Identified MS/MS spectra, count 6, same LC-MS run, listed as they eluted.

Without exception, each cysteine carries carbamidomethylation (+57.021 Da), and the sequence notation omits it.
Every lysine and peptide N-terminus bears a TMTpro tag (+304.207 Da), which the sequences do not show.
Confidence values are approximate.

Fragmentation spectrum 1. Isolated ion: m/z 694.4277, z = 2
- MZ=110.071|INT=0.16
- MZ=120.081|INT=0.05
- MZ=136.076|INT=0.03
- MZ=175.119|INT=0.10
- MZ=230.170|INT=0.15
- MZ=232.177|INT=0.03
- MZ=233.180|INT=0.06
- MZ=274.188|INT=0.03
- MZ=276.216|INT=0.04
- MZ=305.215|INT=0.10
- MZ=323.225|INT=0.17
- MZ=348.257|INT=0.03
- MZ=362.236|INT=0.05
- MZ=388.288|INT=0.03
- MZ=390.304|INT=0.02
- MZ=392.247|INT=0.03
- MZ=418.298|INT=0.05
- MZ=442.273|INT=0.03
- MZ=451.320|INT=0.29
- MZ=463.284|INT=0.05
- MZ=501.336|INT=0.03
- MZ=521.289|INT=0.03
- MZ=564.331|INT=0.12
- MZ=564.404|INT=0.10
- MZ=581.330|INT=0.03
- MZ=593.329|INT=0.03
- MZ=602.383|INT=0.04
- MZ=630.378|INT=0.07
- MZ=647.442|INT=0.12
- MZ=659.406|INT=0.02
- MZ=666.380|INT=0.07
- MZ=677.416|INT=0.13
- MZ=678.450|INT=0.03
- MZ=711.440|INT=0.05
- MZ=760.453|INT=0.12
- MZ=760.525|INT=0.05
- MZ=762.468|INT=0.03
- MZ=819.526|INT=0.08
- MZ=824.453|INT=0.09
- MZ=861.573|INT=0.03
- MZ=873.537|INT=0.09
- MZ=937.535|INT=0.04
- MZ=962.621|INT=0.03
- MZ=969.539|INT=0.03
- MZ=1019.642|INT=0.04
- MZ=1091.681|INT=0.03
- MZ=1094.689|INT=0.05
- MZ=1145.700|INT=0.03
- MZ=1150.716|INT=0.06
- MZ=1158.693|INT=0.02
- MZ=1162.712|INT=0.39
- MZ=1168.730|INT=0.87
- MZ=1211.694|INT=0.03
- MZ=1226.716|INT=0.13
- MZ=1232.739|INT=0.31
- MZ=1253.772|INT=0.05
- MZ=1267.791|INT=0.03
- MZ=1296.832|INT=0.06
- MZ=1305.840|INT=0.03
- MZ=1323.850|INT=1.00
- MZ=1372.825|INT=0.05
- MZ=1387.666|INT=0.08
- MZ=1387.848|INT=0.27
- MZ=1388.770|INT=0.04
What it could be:
1) GTTLM[Oxidation]IK	90%
Protein's organism: Rattus norvegicus
Order not fixed by the main ion series: none
Peak identities: {"305.215": "tag ion", "362.236": "b1", "451.320": "y1", "463.284": "b2", "564.331": "b3", "564.404": "y2", "647.442": "y3-CH4SO", "659.406": "b4-H2O", "677.416": "b4", "711.440": "y3", "760.453": "b5-CH4SO", "760.525": "y4-CH4SO", "824.453": "b5", "861.573": "y5-CH4SO", "873.537": "b6-CH4SO", "937.535": "b6", "962.621": "y6-CH4SO", "1387.848": "parent"}

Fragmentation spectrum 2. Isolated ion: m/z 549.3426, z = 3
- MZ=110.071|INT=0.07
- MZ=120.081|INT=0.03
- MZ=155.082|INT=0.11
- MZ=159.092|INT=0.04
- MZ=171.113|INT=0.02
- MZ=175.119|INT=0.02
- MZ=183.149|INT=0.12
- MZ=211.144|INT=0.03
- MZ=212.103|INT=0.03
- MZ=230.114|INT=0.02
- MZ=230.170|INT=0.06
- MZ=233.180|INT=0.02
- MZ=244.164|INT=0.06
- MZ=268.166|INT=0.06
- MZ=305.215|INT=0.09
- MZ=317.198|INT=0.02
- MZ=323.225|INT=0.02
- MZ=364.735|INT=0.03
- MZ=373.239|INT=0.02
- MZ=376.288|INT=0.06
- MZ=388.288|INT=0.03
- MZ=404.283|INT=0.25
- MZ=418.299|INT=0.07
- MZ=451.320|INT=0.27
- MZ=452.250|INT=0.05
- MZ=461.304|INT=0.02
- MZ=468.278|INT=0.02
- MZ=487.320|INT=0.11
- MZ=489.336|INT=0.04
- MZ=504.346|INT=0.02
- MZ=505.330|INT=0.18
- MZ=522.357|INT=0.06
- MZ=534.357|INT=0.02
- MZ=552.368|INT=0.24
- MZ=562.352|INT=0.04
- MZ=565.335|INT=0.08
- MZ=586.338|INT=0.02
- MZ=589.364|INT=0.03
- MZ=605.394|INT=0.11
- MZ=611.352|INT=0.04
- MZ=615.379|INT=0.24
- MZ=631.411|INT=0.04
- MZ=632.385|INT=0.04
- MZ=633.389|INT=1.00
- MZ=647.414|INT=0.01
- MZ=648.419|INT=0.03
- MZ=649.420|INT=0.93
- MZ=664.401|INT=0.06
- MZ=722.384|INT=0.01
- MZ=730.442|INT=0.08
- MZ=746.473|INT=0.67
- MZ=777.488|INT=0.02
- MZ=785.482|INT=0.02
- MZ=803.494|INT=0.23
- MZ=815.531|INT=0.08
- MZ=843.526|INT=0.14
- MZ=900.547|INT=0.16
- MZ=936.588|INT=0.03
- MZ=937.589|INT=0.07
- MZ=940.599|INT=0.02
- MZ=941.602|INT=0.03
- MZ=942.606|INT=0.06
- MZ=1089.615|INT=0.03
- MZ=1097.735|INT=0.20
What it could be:
1) VTQPLGPPTK	99%
Protein's organism: Rattus norvegicus
Order not fixed by the main ion series: none
Peak identities: {"155.082": "int. GP", "171.113": "int. LG", "183.149": "int. PL-CO", "211.144": "int. PL", "212.103": "int. TQ-H2O", "230.114": "int. TQ", "268.166": "int. PLG", "305.215": "tag ion", "364.735": "y4-H2O++", "376.288": "a1", "404.283": "b1", "451.320": "y1", "487.320": "b2-H2O", "505.330": "b2", "534.357": "y2-H2O", "552.368": "y2", "605.394": "a3", "615.379": "b3-H2O", "631.411": "y3-H2O", "633.389": "b3", "649.420": "y3", "730.442": "b4", "746.473": "y4", "785.482": "y5-H2O", "803.494": "y5", "815.531": "a5", "843.526": "b5", "900.547": "b6"}

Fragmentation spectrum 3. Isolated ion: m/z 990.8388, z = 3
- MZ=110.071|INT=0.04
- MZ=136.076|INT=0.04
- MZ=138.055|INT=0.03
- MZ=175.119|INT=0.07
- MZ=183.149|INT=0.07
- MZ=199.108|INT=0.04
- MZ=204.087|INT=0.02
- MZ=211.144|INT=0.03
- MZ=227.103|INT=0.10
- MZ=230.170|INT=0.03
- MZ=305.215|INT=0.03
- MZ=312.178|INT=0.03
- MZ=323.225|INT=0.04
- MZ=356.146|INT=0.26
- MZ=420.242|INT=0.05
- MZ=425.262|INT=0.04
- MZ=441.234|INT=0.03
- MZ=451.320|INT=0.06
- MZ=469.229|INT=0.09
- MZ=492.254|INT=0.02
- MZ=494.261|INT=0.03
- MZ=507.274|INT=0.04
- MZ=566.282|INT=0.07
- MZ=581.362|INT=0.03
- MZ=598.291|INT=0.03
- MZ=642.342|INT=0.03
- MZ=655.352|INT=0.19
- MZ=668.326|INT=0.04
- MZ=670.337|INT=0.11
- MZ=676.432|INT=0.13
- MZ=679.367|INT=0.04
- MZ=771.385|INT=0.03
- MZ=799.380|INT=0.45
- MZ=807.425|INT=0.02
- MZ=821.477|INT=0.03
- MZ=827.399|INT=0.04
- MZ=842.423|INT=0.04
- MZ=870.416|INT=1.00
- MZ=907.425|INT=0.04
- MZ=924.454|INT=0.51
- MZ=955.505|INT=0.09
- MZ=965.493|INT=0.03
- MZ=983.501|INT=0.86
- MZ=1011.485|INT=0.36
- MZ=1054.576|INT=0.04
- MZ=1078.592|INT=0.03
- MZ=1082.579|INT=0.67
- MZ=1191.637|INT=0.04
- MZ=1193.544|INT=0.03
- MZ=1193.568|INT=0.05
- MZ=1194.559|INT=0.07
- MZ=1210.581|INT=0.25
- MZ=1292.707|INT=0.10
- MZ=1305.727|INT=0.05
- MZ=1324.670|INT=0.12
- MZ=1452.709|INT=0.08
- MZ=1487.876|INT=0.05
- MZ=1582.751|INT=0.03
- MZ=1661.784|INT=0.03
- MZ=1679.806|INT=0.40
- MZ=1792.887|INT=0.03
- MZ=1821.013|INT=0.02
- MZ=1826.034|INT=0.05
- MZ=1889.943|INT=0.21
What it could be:
1) DSYEALVPLPEEIQASPGDTEIHR	99%
Protein's organism: Rattus norvegicus
Order not fixed by the main ion series: P8-L9, P10-E11, E12-I13, Q14-A15, G18-D19, T20-E21
Peak identities: {"110.071": "Imm-H", "136.076": "Imm-Y", "175.119": "y1", "183.149": "int. PL-CO", "199.108": "int. PE-CO", "211.144": "int. PL", "227.103": "int. PE", "305.215": "tag ion", "312.178": "y2", "356.146": "int. PEE", "420.242": "b1", "425.262": "y3", "469.229": "int. LPEE", "507.274": "b2", "566.282": "int. PLPEE", "642.342": "a3", "655.352": "y5", "668.326": "int. PEEIQA", "670.337": "b3", "679.367": "int. PLPEEI", "771.385": "a4", "799.380": "b4", "827.399": "y7", "842.423": "a5", "870.416": "b5", "907.425": "y8-NH3", "924.454": "y8", "955.505": "a6", "965.493": "b6-H2O", "983.501": "b6", "1011.485": "y9", "1054.576": "a7", "1082.579": "b7", "1193.544": "y11-NH3", "1210.581": "y11", "1292.707": "b9", "1452.709": "y13", "1661.784": "y15-NH3"}

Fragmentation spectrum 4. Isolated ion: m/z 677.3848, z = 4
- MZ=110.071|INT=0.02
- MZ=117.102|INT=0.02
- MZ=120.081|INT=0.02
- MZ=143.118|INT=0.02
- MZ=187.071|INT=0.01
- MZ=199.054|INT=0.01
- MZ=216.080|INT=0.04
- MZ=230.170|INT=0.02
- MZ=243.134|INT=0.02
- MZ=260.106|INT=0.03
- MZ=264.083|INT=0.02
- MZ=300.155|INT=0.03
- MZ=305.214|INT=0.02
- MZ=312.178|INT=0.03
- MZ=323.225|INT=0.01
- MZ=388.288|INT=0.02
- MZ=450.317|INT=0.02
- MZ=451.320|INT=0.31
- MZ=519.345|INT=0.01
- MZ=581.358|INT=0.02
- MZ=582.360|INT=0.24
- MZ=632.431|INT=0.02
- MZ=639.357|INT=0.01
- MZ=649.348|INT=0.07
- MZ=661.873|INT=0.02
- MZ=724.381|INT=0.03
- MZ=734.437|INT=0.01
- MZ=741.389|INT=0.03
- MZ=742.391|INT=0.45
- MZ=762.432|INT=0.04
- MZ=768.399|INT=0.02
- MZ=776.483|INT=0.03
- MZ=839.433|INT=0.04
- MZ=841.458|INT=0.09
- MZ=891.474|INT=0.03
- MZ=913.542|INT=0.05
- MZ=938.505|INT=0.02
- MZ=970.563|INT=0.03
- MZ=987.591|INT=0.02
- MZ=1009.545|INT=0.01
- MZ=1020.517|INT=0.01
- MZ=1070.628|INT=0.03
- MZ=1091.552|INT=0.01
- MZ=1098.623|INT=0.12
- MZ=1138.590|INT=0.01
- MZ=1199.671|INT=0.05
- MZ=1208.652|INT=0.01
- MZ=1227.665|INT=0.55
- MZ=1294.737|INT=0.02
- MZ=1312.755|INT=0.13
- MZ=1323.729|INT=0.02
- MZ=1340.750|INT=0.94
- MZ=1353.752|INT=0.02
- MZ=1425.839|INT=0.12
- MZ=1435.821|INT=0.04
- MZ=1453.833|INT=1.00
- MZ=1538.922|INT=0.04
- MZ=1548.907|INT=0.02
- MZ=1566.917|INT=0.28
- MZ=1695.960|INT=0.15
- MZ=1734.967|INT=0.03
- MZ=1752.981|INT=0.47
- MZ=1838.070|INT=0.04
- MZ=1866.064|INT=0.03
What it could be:
1) TLLGSHGQELLIEGLVCMK	99%
Protein's organism: Rattus norvegicus
Order not fixed by the main ion series: T1-L2
Peak identities: {"110.071": "Imm-H", "187.071": "int. EG", "243.134": "int. EL", "260.106": "int. VC", "300.155": "int. IEG", "305.214": "tag ion", "451.320": "y1", "519.345": "b2", "582.360": "y2", "632.431": "b3", "661.873": "b10-H2O++", "724.381": "y3-H2O", "742.391": "y3", "776.483": "b5", "841.458": "y4", "913.542": "b6", "970.563": "b7", "1009.545": "y15++", "1070.628": "a8", "1098.623": "b8", "1199.671": "a9", "1227.665": "b9", "1312.755": "a10", "1323.729": "b10-NH3", "1340.750": "b10", "1425.839": "a11", "1435.821": "b11-H2O", "1453.833": "b11", "1538.922": "a12", "1548.907": "b12-H2O", "1566.917": "b12", "1695.960": "b13", "1734.967": "b14-H2O", "1752.981": "b14", "1838.070": "a15", "1866.064": "b15"}

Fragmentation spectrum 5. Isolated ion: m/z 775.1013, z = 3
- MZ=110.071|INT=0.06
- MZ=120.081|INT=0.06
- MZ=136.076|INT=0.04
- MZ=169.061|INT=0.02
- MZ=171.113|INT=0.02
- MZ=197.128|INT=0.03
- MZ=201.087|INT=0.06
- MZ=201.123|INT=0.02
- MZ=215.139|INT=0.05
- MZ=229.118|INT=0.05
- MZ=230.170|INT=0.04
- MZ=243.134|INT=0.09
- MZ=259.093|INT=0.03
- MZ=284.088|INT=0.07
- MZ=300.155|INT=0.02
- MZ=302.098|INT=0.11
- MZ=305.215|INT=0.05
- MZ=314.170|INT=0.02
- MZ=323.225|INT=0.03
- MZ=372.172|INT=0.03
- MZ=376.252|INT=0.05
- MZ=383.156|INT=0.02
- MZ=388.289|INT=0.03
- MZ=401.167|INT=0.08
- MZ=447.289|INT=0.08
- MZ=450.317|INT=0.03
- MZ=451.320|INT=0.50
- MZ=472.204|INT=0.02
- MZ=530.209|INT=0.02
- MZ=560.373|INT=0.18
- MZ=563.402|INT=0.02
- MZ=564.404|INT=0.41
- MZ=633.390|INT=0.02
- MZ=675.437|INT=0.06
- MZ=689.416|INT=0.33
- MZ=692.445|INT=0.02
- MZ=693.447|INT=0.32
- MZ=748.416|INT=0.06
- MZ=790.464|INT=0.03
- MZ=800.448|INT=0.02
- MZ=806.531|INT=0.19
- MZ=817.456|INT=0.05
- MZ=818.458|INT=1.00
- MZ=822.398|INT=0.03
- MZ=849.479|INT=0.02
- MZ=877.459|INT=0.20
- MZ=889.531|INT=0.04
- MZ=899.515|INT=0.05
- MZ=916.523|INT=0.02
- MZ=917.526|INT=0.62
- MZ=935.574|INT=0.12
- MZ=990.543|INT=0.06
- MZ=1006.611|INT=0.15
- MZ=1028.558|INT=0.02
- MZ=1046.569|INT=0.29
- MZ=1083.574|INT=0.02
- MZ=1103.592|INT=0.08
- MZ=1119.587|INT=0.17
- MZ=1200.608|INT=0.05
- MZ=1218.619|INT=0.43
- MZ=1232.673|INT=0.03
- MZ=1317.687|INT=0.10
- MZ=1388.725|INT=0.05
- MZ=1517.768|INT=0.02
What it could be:
1) AALEEVEGDVAELELK	99%
Protein's organism: Rattus norvegicus
Order not fixed by the main ion series: none
Peak identities: {"171.113": "int. VA", "201.087": "int. AE", "201.123": "int. EV-CO", "215.139": "int. LE-CO", "229.118": "int. EV", "243.134": "int. LE", "259.093": "int. EE", "284.088": "int. EGD-H2O", "300.155": "int. VAE", "302.098": "int. EGD", "305.215": "tag ion", "314.170": "int. ALE", "376.252": "b1", "401.167": "int. VEGD", "447.289": "b2", "451.320": "y1", "560.373": "b3", "564.404": "y2", "675.437": "y3-H2O", "689.416": "b4", "693.447": "y3", "790.464": "a5", "800.448": "b5-H2O", "806.531": "y4", "818.458": "b5", "889.531": "a6", "899.515": "b6-H2O", "917.526": "b6", "935.574": "y5", "1006.611": "y6", "1028.558": "b7-H2O", "1046.569": "b7", "1103.592": "b8", "1200.608": "b9-H2O", "1218.619": "b9", "1317.687": "b10", "1388.725": "b11", "1517.768": "b12"}

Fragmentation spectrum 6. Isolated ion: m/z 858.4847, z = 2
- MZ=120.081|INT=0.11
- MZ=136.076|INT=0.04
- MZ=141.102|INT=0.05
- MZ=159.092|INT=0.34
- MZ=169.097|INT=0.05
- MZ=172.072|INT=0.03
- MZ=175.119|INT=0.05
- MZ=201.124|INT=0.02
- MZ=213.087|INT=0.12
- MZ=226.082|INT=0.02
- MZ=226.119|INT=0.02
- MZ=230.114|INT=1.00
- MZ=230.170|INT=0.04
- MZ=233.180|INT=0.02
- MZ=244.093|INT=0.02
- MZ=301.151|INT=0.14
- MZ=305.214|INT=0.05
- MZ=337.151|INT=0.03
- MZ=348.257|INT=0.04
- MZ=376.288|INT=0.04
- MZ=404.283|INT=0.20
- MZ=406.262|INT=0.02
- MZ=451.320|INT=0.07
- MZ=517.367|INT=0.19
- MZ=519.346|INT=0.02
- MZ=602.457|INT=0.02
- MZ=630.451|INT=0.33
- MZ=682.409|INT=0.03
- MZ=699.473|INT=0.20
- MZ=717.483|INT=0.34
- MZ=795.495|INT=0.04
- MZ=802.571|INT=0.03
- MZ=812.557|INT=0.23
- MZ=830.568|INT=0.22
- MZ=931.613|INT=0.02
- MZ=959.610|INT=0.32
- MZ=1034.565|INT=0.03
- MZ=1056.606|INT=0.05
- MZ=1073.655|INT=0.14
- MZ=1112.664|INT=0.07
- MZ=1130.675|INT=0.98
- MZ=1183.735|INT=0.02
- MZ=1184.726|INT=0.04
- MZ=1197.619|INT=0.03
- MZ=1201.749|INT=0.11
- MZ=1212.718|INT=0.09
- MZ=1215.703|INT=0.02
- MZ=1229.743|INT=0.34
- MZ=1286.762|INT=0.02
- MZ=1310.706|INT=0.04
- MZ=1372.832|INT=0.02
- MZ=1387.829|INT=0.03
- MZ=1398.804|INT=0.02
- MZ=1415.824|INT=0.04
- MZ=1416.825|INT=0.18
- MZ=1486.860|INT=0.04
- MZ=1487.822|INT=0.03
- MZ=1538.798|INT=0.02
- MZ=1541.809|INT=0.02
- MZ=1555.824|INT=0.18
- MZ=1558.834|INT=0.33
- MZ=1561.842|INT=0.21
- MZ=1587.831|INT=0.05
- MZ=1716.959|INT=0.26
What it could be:
1) TLYLFNWIWR	90%
Protein's organism: Rattus norvegicus
Order not fixed by the main ion series: F5-N6, W7-W9
Peak identities: {"120.081": "Imm-F", "136.076": "Imm-Y", "159.092": "Imm-W", "175.119": "y1", "305.214": "tag ion", "406.262": "b1", "519.346": "b2", "682.409": "b3", "795.495": "b4", "1034.565": "y7", "1056.606": "b6", "1197.619": "y8", "1310.706": "y9"}

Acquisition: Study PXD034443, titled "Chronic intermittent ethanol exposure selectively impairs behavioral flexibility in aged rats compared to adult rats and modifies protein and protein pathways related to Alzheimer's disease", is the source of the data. This one is from Rattus norvegicus. Sample conditions: material: hippocampus; time: young adult (8 weeks old at start); tmt mix: ethanol gavage and water gavage rats; fraction: 12. Digestion of the proteins employed trypsin. Which instrument? Q Exactive HF.